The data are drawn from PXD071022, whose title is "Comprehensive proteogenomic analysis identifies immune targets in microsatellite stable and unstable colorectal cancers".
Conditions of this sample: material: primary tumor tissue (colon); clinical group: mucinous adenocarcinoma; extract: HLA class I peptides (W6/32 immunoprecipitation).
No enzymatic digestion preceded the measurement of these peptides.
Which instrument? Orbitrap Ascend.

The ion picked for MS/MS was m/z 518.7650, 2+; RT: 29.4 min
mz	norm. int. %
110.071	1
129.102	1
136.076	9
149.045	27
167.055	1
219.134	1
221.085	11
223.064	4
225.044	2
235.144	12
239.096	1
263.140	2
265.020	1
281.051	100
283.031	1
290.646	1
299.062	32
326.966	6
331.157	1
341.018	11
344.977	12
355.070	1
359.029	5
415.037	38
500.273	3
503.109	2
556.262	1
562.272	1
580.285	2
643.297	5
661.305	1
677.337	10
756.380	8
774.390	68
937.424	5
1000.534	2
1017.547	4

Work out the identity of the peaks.
y2 +SI 219.134; y5 +HSH 580.285; y5 2+ 290.646; y6 +P 677.337; y7 +P 774.390; b2 +VY 263.140; y5-H2O 562.272; y7-H2O 756.380; a2 235.144; int PPHSH 556.262; int PPHSHS 643.297; imm H 110.071; imm Y 136.076

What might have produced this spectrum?
- VYPPHSHSI	99%

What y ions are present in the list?
y2, y5, y6 and y7.

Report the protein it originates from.
Signal transducer and activator of transcription 6 (STAT6, P42226), residues 692 to 700.